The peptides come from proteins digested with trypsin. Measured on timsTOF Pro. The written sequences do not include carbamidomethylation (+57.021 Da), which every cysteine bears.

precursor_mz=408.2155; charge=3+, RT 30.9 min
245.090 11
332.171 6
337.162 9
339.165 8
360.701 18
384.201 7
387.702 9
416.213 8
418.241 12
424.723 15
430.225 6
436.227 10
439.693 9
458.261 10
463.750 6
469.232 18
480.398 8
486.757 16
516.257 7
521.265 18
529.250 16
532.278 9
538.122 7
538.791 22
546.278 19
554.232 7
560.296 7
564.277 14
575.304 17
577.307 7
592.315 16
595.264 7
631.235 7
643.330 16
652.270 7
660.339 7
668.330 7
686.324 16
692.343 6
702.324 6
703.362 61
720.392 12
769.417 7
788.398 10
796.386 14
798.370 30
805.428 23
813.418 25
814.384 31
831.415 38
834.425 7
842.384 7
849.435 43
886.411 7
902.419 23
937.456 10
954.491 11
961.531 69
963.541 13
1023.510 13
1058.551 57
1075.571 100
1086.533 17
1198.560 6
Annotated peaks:
720.392 y5
360.701 y5++
424.723 y6++
961.531 y7
1075.571 y8
575.304 y4-NH3
703.362 y5-NH3
831.415 y6-NH3
416.213 y6-NH3++
1058.551 y8-NH3
245.090 b2-NH3
516.257 b8-NH3++
546.278 internal QNFR
Candidate sequences:
1. FNLQQNFRR (99%)
Modified residues: none
Precursor error: -9.8 ppm
Share of listed intensity explained: 40%
Measured neutral mass: 1221.625 Da
Order taken from the database: Q5-R9